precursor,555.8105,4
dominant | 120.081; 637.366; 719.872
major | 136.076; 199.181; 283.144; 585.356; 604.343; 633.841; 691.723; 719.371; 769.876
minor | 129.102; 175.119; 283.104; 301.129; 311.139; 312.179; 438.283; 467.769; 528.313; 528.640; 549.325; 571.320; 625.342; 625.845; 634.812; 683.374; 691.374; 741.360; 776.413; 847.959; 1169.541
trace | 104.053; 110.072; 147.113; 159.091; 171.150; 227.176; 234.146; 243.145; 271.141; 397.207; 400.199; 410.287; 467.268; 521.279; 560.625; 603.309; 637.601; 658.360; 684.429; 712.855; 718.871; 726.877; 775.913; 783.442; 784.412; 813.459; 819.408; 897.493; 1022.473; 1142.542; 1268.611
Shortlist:
#1 FYVVEVRTEARGPEVILSR (90%)
PTMs: none; Precursor mass error: +3.0 ppm; Matched intensity: 51%; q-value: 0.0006; Protein: Transcription termination/antitermination protein NusA (nusA, B2UQQ4); Location: 185-203; Neutral mass: 2219.213 Da; Order not shown by the fragments: E5-E9, A10-S18
Fragment matches:
mz,ion
175.119,y1
549.325,y10++
571.320,y15+++
604.343,y16+++
637.366,y17+++
691.723,y18+++
311.139,b2
783.442,y14-NH3++
847.959,y15-NH3++
897.493,y16-NH3++
719.371,b6-H2O
283.144,a2
199.181,int. IL-CO
227.176,int. IL
120.081,immonium F
136.076,immonium Y
Likely also present: RAPIFVGGGVVFGPRPCDYSK (4+), giving y1 147.113, y2 234.146, y3 397.207, b4 438.283, y9 1022.473, y10 1169.541, y11 1268.611

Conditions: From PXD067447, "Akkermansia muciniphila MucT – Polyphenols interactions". The sample material stems from Akkermansia muciniphila ATCC BAA-835. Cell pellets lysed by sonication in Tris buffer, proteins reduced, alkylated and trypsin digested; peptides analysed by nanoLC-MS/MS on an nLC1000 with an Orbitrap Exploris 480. Sample details: strain: MucT (ATCC BAA-835); material: cells; medium: basal medium; treatment: vehicle control; time: 12 h. The peptides come from proteins digested with trypsin. Instrument and fragmentation method: Orbitrap Exploris 480, HCD.